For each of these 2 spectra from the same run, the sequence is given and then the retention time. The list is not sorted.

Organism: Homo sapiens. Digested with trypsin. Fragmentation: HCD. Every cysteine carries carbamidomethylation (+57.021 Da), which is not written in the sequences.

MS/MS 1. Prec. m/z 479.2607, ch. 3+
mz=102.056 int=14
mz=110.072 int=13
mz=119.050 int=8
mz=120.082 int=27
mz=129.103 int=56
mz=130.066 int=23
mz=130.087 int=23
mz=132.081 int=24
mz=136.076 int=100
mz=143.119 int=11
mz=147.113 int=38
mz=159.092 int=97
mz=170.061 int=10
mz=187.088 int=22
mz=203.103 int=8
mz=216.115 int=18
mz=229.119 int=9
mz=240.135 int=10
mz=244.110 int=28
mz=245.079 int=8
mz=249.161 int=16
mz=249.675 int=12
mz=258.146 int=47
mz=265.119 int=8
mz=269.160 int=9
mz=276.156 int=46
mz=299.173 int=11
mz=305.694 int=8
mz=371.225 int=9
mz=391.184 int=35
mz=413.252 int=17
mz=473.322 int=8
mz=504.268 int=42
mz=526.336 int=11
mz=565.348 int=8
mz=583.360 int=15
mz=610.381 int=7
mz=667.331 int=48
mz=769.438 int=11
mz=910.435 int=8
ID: KVQGIGWYLDEK, probability 0.99
Peak annotations: y1 147.113, y2 276.156, y3 391.184, y4 504.268, y5 667.331, y7 910.435, b4 413.252, b5 526.336, b6 583.360, b7 769.438, y1-H2O 129.103, y1-NH3 130.087, y2-H2O 258.146, y3-H2O++ 187.088, b6-H2O 565.348, int. GW-CO 216.115, int. LD 229.119, int. GW 244.110, int. DE 245.079, int. QGI 299.173, imm E 102.056, imm Y 136.076, imm W 159.092
Retention time: 108.1 min

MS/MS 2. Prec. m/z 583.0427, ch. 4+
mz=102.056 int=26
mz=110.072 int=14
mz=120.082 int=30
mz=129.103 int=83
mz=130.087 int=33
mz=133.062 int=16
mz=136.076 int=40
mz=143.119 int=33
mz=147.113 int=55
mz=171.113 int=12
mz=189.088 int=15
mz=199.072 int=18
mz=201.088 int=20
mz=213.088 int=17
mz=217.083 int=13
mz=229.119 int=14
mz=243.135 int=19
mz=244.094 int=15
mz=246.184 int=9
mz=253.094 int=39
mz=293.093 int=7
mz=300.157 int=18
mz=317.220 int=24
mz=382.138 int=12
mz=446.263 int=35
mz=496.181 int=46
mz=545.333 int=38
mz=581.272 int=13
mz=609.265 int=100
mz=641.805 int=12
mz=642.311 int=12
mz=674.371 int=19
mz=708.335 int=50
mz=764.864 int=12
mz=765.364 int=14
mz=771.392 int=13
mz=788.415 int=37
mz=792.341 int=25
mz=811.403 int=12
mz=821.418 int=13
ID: DHENIVIAKM[Oxidation]DSTANEVEAVK, probability 0.99
Peak annotations: y1 147.113, y2 246.184, y3 317.220, y4 446.263, y5 545.333, y6 674.371, y7 788.415, y15++ 811.403, b2 253.094, b3 382.138, b4 496.181, b5 609.265, b6 708.335, b7 821.418, b11++ 641.805, y1-H2O 129.103, y1-NH3 130.087, y7-NH3 771.392, a5 581.272, int. AV-CO 143.119, int. AV 171.113, int. ST 189.088, int. EA 201.088, int. EV 229.119, int. EN 244.094, int. VEA 300.157, imm E 102.056, imm H 110.072, b11++ iso1 642.311
Retention time: 85.9 min